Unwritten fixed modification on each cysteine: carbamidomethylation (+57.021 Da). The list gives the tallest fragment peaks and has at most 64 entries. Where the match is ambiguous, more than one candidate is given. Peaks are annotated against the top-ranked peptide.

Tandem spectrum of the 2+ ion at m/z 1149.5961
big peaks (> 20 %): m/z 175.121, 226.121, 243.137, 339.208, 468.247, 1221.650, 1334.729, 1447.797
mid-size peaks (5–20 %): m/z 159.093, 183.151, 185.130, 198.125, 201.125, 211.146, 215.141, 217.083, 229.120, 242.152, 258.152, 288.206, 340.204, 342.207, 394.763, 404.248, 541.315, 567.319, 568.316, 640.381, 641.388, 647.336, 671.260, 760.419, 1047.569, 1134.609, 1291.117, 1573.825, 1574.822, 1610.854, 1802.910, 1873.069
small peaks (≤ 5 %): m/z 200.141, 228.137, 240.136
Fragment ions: none
First choice: no confident match

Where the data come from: Sample source (organism): Borreliella burgdorferi. Recorded for this sample: strain: B31; time: stationary phase; method: Q Exactive.